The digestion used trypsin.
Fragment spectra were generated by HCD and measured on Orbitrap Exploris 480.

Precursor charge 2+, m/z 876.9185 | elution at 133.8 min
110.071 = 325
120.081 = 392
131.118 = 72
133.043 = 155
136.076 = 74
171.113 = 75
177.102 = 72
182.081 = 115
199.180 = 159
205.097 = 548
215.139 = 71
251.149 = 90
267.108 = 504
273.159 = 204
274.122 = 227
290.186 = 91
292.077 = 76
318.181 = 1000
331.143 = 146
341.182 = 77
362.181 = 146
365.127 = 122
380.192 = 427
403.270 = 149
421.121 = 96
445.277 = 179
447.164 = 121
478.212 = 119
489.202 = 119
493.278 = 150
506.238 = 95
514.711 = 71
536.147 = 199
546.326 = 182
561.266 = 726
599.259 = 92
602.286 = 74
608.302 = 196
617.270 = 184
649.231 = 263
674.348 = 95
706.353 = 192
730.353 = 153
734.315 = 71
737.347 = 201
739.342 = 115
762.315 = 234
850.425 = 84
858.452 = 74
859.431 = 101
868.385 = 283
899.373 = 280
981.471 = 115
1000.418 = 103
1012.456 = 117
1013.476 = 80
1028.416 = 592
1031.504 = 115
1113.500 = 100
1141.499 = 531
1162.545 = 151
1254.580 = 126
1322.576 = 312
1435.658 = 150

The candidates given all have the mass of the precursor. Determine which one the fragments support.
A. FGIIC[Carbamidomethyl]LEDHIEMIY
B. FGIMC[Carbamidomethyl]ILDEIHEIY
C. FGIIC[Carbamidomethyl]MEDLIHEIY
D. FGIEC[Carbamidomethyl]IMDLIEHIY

Chosen: C (FGIIC[Carbamidomethyl]MEDLIHEIY). b and y ions with a match: 6 for A, 7 for B, 9 for C and 6 for D.

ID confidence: 99%
Peaks accounted for:
182.081: y1 +Y
561.266: y4 +HEI
674.348: y5 +I
1031.504: y8 +EDL
1162.545: y9 +M
1322.576: y10 +C[Carbamidomethyl]
1435.658: y11 +I
205.097: b2 +FG
318.181: b3 +I
177.102: a2
290.186: a3
362.181: int(IHE-H2O)
380.192: int(IHE)
421.121: int(C[Carbamidomethyl]ME)
489.202: int(MEDL)
493.278: int(LIHE)
536.147: int(C[Carbamidomethyl]MED)
110.071: imm. H
120.081: imm. F
133.043: imm. C(cam)
136.076: imm. Y